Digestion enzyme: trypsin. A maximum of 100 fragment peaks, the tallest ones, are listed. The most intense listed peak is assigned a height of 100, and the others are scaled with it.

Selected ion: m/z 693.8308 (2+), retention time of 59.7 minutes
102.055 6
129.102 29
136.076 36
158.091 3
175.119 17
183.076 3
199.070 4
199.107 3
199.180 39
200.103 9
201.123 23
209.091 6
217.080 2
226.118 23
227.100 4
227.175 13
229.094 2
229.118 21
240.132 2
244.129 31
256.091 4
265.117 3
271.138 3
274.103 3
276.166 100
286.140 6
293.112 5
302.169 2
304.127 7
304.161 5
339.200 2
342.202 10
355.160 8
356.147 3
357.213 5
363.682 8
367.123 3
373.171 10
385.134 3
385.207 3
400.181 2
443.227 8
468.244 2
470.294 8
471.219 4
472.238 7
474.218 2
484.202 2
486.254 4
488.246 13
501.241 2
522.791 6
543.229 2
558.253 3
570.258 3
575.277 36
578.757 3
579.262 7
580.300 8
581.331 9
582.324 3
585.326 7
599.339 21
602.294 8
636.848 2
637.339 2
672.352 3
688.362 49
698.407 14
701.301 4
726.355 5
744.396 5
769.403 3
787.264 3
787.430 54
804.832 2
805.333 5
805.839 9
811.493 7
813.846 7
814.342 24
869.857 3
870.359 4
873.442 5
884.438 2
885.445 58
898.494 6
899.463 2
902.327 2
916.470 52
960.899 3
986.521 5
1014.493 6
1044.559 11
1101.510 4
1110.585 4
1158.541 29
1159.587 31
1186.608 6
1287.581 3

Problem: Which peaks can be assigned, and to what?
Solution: y1 (175.119); y3 (501.241); y4 (602.294); y7 (885.445); y7^2 (443.227); y8 (1014.493); y9 (1101.510); y10 (1158.541); y11 (1287.581); b2 (229.118); b3 (286.140); b4 (373.171); y1-17 (158.091); b4-18 (355.160); b5-18 (484.202); a2 (201.123); int EGS-18 (256.091); int EGS (274.103); int PSVT (385.207); imm(E) (102.055); imm(Y) (136.076)

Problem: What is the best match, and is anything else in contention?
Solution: VEGSEPSVTYYR
Confidence: secure
Competing matches: none
Probable second peptide in the scan: LIDKEVISPDTR (2+, m/z 693.38): b2 (227.175); y2 (276.166); b3 (342.202); b4 (470.294); y4 (488.246); y5 (575.277); b5 (599.339); y6 (688.362); b6 (698.407); y7 (787.430); b7 (811.493); y8 (916.470); y10 (1159.587)